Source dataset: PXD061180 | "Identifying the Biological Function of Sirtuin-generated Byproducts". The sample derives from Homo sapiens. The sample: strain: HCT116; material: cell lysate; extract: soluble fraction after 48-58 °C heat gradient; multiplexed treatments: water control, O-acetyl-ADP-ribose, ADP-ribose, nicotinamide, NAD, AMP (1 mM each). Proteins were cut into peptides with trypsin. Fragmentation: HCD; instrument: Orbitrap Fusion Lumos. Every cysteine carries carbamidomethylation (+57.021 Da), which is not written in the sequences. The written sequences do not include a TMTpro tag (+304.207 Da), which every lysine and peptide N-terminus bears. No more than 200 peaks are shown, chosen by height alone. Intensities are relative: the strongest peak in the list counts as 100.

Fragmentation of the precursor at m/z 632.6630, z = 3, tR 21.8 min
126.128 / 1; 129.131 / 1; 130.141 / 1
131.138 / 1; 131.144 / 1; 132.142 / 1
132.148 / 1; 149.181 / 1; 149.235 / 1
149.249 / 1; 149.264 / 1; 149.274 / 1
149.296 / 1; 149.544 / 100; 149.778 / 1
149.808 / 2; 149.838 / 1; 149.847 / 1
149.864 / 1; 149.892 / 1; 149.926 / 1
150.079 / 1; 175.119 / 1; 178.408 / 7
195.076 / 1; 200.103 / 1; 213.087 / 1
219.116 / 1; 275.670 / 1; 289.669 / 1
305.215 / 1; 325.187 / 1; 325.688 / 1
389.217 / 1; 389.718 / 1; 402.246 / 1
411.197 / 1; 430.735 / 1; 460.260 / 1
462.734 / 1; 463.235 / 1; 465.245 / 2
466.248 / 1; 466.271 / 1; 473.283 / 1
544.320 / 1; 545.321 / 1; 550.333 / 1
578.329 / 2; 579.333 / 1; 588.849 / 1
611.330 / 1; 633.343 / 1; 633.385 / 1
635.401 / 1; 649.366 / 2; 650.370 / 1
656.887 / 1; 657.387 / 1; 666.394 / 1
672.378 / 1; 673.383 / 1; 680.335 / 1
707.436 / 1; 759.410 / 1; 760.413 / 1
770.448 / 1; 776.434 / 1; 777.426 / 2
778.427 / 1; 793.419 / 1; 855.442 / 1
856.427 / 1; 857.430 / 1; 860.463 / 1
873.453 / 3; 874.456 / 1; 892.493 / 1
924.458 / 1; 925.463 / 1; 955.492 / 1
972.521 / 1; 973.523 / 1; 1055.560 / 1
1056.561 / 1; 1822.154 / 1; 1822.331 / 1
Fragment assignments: 175.119 is y1, 402.246 is y3, 473.283 is y4, 544.320 is y5, 672.378 is y6, 759.410 is y7, 873.453 is y8, 972.521 is y9, 465.245 is b1, 578.329 is b2, 649.366 is b3, 777.426 is b4, 924.458 is b5, 855.442 is y8-H2O, 856.427 is y8-NH3, 955.492 is y9-NH3, 1055.560 is y10-CH4SO, 860.463 is b5-CH4SO, 550.333 is a2, 611.330 is parent-CH4SO+++, 305.215 is tag ion, 126.128 is reporter, 129.131 is reporter, 130.141 is reporter, 131.138 is reporter, 131.144 is reporter, 132.142 is reporter, 132.148 is reporter, 466.248 is b1 isotope, 545.321 is y5 isotope, 579.333 is b2 isotope, 650.370 is b3 isotope, 673.383 is y6 isotope, 760.413 is y7 isotope, 778.427 is b4 isotope, 857.430 is y8-NH3 isotope, 874.456 is y8 isotope, 925.463 is b5 isotope, 973.523 is y9 isotope, 1056.561 is y10-CH4SO isotope
Leading candidate: CIAQM[Oxidation]VNSQAANIR
Estimated probability: 0.90
Modifications: oxidation on M5
Chemical formula: C71[13C]7H135N23[15N]2O25S2
Cleavages seen: 12 of 13
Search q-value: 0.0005
Stretches of unproven order: N12-I13